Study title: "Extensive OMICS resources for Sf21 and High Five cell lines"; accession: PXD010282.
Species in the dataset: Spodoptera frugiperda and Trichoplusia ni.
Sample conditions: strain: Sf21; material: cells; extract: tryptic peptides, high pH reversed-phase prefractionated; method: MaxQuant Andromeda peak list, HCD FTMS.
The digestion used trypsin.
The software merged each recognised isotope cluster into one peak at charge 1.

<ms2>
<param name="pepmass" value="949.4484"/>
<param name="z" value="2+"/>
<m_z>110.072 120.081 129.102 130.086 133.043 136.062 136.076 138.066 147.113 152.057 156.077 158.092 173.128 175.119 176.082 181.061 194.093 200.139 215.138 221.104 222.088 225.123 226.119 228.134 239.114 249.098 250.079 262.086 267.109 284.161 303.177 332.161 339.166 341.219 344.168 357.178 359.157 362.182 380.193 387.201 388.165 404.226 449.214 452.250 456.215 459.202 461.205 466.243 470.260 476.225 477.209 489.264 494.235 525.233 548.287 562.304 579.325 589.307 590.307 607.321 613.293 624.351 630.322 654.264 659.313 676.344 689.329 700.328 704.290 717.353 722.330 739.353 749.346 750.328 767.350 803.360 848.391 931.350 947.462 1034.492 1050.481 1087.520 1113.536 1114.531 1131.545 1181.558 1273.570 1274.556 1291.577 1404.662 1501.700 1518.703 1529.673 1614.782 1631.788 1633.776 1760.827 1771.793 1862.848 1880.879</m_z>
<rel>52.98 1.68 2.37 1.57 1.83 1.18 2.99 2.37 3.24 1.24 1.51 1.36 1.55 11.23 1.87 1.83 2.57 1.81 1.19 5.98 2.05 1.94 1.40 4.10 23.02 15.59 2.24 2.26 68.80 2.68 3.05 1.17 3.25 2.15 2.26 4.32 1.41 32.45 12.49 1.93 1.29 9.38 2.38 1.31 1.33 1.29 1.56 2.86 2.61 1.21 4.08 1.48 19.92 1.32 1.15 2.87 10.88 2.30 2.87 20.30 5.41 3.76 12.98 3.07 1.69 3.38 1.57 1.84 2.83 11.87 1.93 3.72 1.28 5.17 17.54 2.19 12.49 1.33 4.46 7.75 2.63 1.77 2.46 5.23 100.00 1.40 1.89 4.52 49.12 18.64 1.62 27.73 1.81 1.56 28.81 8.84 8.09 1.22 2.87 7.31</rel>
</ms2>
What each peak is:
175.119,y1 +R
303.177,y2 +Q
404.226,y3 +T
630.322,y5 +PE
717.353,y6 +S
848.391,y7 +M
947.462,y8 +V
1034.492,y9 +S
1131.545,y10 +P
1291.577,y11 +C[Carbamidomethyl]
1404.662,y12 +L
1518.703,y13 +N
1631.788,y14 +L
1760.827,y15 +E
267.109,b2 +HE
380.193,b3 +L
494.235,b4 +N
607.321,b5 +L
767.350,b6 +C[Carbamidomethyl]
476.225,b8++ +PS
158.092,y1-NH3
387.201,y3-NH3
613.293,y5-NH3
700.328,y6-NH3
1113.536,y10-H2O
1273.570,y11-H2O
1274.556,y11-NH3
249.098,b2-H2O
362.182,b3-H2O
477.209,b4-NH3
589.307,b5-H2O
749.346,b6-H2O
750.328,b6-NH3
239.114,a2
466.243,a4
579.325,a5
739.353,a6
200.139,LN-CO internal
228.134,LN internal
284.161,PSV internal
339.166,ELN-H2O internal
341.219,LNL internal
357.178,ELN internal
359.157,ETQ internal
388.165,NLC[Carbamidomethyl] internal
470.260,ELNL internal
110.072,H immonium
133.043,C(cam) immonium
Proposed peptides:
1. HELNLC[Carbamidomethyl]PSVMSPETQR	confident
Elemental formula: C78H128N24O27S2
Calculated mass: 1896.8822 Da
Precursor mass error: +0.0 ppm
Intensity explained: 84%
Bond coverage: 14 of 15
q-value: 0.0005